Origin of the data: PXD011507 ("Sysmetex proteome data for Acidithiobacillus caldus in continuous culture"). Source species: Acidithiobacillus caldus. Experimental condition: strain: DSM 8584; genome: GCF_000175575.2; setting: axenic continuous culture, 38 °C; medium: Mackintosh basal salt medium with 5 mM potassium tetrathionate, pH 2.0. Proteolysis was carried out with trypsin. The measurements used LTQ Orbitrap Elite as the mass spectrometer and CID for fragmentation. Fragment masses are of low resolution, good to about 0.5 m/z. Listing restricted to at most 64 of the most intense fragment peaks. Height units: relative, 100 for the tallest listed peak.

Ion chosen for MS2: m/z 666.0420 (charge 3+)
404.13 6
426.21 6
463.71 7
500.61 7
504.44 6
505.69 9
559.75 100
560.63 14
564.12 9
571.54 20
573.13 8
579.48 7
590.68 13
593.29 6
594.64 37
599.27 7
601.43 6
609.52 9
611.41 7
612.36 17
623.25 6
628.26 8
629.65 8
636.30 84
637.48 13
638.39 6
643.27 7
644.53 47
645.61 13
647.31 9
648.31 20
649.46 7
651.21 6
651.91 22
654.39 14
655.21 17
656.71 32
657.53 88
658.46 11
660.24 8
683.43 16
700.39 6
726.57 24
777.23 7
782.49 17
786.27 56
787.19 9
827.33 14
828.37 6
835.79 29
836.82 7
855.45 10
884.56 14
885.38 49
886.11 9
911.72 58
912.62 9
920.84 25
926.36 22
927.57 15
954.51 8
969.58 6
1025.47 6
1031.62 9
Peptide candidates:
1. ARVVGQDEAVTAVANAIRR | 99%
Mods: none
Elemental formula: C83H146N30O27
Calculated monoisotopic mass: 1995.0974 Da
Explained intensity: 39%
Cleavages seen: 11 of 18
Protein's organism: Acidithiobacillus caldus
Neutral mass: 1995.104 Da
Fragment matches: 463.71 b9(2+) | 564.12 b11(2+) | 571.54 y11(2+) | 593.29 b6-18 | 599.27 b12(2+) | 612.36 y5-17 | 636.30 y12(2+) | 660.24 prec-18(3+) | 683.43 y6-17 | 700.39 y6 | 726.57 b7 | 782.49 y7-17 | 786.27 y15(2+) | 835.79 y16(2+) | 855.45 b8 | 885.38 y17(2+) | 911.72 b18(2+) | 926.36 b9 | 1025.47 b10